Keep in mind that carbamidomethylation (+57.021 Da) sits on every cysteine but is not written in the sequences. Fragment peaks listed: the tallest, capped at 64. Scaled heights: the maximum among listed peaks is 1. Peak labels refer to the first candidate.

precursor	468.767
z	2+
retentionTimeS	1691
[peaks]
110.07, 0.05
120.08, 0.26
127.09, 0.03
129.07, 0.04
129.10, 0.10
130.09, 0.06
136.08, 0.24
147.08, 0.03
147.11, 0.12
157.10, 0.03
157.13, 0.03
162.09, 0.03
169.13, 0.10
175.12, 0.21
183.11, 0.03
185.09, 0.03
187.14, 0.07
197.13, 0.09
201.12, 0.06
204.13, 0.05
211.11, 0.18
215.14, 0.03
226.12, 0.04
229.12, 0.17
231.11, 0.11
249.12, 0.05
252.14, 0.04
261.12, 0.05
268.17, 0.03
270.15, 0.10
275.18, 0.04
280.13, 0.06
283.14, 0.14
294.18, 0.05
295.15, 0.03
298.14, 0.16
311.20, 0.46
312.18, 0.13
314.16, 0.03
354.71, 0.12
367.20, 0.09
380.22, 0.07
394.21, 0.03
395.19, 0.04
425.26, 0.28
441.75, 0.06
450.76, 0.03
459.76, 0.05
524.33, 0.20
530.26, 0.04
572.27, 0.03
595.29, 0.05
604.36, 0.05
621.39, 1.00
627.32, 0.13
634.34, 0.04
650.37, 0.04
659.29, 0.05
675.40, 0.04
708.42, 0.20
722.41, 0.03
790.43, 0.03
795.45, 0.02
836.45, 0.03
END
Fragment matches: 175.12: y_1 +R | 312.18: y_2 +H | 425.26: y_3 +L | 524.33: y_4 +V | 621.39: y_5 +P | 311.20: y_5 2+ | 708.42: y_6 +S | 354.71: y_6 2+ | 795.45: y_7 +S | 229.12: b_2 +[+27.9949]-LS | 295.15: y_2-NH3 | 604.36: y_5-NH3 | 211.11: b_2-H2O | 298.14: b_3-H2O | 395.19: b_4-H2O | 201.12: a_2 | 459.76: parent-H2O 2+ | 157.10: internal SP-CO | 169.13: internal PV-CO | 185.09: internal SP | 197.13: internal PV | 110.07: imm. H
Proposed sequence: [+27.9949]-LSSPVLHR (prob. 0.90)
Mods: formylation on the N-terminus
Elemental formula: C41H69N13O12
Calculated mass: 935.5189 Da
Intensity explained: 58%
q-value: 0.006
Organism: Homo sapiens
Neutral mass: 935.519 Da

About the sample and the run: Organism of origin: Homo sapiens. Sample details: strain: HEK-293T; material: cells; genotype: Flag empty vector; treatment: anti-Flag immunoprecipitation; time: 48 h after transfection; extract: Flag M2-agarose pull-down, SDS-PAGE. Proteins were proteolysed with trypsin. The instrument in this experiment was Orbitrap Fusion Lumos; ions were fragmented by HCD.